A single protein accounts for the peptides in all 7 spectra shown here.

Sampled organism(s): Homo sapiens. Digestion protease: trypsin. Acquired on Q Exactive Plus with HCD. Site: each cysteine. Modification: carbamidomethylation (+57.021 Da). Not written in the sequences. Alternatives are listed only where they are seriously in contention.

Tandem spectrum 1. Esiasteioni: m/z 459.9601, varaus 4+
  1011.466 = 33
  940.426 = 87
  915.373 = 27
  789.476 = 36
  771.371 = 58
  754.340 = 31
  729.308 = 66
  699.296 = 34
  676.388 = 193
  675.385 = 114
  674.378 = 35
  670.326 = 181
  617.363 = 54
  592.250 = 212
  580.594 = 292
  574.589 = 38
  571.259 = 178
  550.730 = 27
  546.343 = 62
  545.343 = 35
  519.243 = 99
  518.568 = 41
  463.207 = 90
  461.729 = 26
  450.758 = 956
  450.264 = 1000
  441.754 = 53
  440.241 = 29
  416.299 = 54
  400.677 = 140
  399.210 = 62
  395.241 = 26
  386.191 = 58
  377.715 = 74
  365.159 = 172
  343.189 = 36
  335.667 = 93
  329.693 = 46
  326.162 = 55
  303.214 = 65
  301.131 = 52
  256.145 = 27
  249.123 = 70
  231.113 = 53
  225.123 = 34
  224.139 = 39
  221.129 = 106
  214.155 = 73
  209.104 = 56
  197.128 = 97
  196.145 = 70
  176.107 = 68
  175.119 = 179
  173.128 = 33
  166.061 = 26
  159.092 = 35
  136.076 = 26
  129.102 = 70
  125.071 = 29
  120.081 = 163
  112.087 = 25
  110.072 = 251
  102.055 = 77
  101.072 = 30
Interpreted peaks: 580.59 [y14+++]; 110.07 [immonium H]; 592.25 [y4]; 175.12 [y1]; 365.16 [y5++]; 400.68 [y6++]; 519.24 [b9++]; 463.21 [y3]; 102.06 [immonium E]; 729.31 [y5]; 518.57 [y13+++]; 159.09 [immonium W]; 699.30 [y12++]; 101.07 [immonium Q]; 440.24 [b3]; 550.73 [y9++]; 915.37 [y7]; 256.15 [a2]; 461.73 [b8++]; 112.09 [immonium R-NH3]
Call: PWRPAEGQDAHECQR
Estimated probability: 99%

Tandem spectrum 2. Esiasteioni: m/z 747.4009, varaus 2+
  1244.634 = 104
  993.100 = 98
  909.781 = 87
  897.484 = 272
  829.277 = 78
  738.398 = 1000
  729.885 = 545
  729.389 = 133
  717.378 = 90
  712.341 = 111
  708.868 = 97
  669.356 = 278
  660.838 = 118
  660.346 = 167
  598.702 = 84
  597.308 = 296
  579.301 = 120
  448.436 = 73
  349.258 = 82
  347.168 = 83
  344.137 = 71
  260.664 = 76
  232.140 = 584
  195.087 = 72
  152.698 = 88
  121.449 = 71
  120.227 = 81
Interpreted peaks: 738.40 [p-H2O++]; 232.14 [y2]; 597.31 [y5]; 669.36 [y11++]; 897.48 [b7]; 660.35 [b11++]; 660.84 [y11-NH3++]; 712.34 [y6]; 1244.63 [b10-H2O]; 347.17 [y3]
Call: RVEQIRDHIN(deam)GR
Estimated probability: 99%

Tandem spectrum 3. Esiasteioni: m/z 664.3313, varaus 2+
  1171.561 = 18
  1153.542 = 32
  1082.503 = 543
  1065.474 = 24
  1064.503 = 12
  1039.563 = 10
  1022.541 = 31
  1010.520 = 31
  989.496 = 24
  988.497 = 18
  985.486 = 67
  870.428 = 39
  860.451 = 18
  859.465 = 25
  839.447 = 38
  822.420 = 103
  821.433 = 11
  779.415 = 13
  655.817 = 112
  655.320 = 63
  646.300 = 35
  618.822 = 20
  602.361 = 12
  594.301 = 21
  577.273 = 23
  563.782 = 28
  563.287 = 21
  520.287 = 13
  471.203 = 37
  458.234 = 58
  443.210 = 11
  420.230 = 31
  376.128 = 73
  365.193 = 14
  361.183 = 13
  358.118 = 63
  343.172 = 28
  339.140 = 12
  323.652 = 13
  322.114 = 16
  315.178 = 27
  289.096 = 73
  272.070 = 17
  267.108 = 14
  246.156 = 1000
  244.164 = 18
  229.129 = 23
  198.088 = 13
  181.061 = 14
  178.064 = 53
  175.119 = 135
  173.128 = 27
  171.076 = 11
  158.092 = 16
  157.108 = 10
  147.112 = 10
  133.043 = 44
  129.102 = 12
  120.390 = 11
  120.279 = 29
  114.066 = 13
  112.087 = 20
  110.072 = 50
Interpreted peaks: 246.16 [y2]; 1082.50 [b9]; 175.12 [y1]; 655.82 [p-NH3++]; 822.42 [y7-NH3]; 289.10 [b2]; 376.13 [b3]; 655.32 [p-H2O++]; 358.12 [b3-H2O]; 458.23 [y4]; 133.04 [a1]; 870.43 [b7]; 839.45 [y7]; 471.20 [b4-H2O]; 1153.54 [b10]; 420.23 [y7++]; 1022.54 [y9-NH3]; 343.17 [y3-H2O]; 1065.47 [b9-NH3]; 229.13 [y2-NH3]; 577.27 [b10++]; 594.30 [int. PQRPN(deam)]; 112.09 [immonium R-NH3]; 272.07 [b2-NH3]; 158.09 [y1-NH3]; 361.18 [y3]; 520.29 [y9++]; 1064.50 [b9-H2O]; 1039.56 [y9]; 157.11 [y1-H2O]
Call: CQSLPQRPN(deam)AR
Estimated probability: 99%

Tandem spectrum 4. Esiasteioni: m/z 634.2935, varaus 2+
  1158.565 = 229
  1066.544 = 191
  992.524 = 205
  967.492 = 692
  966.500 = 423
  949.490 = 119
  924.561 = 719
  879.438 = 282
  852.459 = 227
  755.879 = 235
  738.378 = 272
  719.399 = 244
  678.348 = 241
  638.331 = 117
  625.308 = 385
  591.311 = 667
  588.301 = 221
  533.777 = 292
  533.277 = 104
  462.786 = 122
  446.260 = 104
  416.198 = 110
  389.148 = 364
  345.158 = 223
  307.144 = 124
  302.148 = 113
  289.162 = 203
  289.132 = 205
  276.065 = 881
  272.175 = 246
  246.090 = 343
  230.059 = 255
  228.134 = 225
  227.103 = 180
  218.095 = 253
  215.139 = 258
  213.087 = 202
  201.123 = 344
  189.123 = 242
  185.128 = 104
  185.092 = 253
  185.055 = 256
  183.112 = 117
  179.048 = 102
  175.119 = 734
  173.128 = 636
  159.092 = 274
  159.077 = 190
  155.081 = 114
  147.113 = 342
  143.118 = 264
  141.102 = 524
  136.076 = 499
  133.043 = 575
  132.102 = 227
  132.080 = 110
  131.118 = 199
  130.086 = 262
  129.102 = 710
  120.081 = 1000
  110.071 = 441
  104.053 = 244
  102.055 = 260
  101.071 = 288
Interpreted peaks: 120.08 [immonium F]; 276.07 [b2]; 591.31 [y6]; 133.04 [a1]; 389.15 [b3]; 879.44 [y8]; 189.12 [y2]; 132.10 [y1]; 992.52 [y9]; 302.15 [int. PGF]
Call: CDLCKPGFTGL
Estimated probability: 99%

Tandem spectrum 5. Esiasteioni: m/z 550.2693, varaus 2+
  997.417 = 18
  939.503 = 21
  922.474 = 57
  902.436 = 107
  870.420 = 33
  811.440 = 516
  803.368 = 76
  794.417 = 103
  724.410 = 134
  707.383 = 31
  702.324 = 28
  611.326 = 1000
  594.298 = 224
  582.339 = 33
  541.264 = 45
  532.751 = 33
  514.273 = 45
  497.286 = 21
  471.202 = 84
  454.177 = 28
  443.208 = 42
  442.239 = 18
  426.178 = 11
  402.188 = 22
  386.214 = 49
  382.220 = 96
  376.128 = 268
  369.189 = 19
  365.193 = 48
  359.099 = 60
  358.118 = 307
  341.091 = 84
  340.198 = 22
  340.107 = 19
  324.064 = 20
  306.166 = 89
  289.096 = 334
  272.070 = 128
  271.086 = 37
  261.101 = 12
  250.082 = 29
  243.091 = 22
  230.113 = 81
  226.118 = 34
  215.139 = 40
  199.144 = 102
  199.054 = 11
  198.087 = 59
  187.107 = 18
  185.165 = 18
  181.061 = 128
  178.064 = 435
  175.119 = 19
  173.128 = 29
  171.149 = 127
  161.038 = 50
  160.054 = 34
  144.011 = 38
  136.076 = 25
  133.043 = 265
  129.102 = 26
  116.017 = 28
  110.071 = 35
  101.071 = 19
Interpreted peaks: 611.33 [y5]; 811.44 [y7]; 289.10 [b2]; 358.12 [b3-H2O]; 376.13 [b3]; 133.04 [a1]; 594.30 [y5-NH3]; 724.41 [y6]; 272.07 [b2-NH3]; 794.42 [y7-NH3]; 382.22 [int. PQR]; 306.17 [y5++]; 471.20 [b4-H2O]; 230.11 [y2]; 359.10 [b3-NH3]; 922.47 [y8-NH3]; 386.21 [y3]; 541.26 [p-H2O++]; 514.27 [y4]; 271.09 [b2-H2O]; 226.12 [int. PQ]; 870.42 [b7]; 707.38 [y6-NH3]; 939.50 [y8]; 369.19 [y3-NH3]; 101.07 [immonium Q]; 261.10 [a2]
Call: CQSLPQRPN
Estimated probability: 99%

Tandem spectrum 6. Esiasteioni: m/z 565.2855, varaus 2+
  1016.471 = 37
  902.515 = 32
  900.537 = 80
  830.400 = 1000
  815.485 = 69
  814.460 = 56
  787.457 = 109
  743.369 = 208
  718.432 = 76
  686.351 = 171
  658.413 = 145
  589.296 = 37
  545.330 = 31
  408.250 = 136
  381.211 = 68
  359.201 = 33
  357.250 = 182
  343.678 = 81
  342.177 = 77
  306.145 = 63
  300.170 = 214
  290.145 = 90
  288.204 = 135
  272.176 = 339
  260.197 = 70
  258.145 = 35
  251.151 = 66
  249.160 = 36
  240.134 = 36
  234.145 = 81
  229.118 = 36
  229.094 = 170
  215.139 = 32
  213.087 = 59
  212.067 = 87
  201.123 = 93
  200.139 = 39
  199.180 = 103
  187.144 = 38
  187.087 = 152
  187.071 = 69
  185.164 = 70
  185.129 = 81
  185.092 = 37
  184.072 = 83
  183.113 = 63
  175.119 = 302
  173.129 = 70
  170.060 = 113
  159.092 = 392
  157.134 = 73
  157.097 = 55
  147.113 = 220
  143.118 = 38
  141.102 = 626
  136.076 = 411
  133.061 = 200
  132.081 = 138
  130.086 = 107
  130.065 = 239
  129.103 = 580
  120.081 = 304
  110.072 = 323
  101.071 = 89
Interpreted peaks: 830.40 [y8]; 159.09 [immonium W]; 272.18 [a2]; 175.12 [y1]; 300.17 [b2]; 743.37 [y7]; 686.35 [y6]; 290.15 [y2]; 343.68 [y6++]; 1016.47 [y9]; 589.30 [y5]
Call: LWSGPGLEDR
Estimated probability: 99%

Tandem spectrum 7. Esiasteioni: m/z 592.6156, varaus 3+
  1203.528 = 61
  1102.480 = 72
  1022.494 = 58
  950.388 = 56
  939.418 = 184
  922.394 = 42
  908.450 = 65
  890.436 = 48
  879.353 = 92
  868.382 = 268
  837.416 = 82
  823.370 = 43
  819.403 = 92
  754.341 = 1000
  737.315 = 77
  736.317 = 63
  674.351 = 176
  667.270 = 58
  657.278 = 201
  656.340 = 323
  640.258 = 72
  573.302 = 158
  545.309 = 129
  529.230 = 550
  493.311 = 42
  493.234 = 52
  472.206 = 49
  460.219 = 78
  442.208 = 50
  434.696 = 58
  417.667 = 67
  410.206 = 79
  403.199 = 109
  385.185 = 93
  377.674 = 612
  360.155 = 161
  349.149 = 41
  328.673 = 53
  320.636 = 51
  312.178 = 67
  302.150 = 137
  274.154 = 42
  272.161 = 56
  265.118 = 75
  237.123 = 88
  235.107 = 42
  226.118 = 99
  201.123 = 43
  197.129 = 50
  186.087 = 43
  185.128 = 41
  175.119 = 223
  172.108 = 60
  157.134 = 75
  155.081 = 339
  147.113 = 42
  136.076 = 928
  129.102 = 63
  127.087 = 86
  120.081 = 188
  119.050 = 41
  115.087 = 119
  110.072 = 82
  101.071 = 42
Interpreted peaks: 754.34 [y6]; 136.08 [immonium Y]; 377.67 [y6++]; 529.23 [y4]; 155.08 [b2]; 656.34 [b7-H2O]; 868.38 [y7]; 175.12 [y1]; 120.08 [immonium F]; 939.42 [y8]; 674.35 [b7]; 573.30 [b6]; 302.15 [b3]; 545.31 [a6]; 403.20 [b4]; 226.12 [int. PQ]; 385.19 [b4-H2O]; 819.40 [b8-H2O]; 127.09 [a2]; 110.07 [immonium H]; 837.42 [b8]; 460.22 [b5]; 737.32 [y6-NH3]; 265.12 [y4++]; 640.26 [y5-NH3]; 1102.48 [y9]; 312.18 [y2]; 908.45 [b9]; 1203.53 [y10]; 1022.49 [b10]; 434.70 [y7++]; 272.16 [int. TGL]; 320.64 [y5-NH3++]; 442.21 [b5-H2O]; 472.21 [y3]; 890.44 [b9-H2O]; 186.09 [int. AN]; 274.15 [a3]; 235.11 [int. YA]; 922.39 [y8-NH3]; 101.07 [immonium Q]; 349.15 [int. YAN]
Call: PGFTGLTYANPQGCHR
Estimated probability: 99%

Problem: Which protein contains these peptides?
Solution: Laminin subunit beta-3 (LAMB3, Q13751).

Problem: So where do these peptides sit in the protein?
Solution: CQSLPQRPN (173-181), CQSLPQRPNAR (173-183), PWRPAEGQDAHECQR (301-315), CDLCKPGFTGL (410-420), PGFTGLTYANPQGCHR (415-430), LWSGPGLEDR (609-618), RVEQIRDHINGR (1153-1164).

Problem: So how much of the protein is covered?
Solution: 69 of the 1172 residues, or 6%.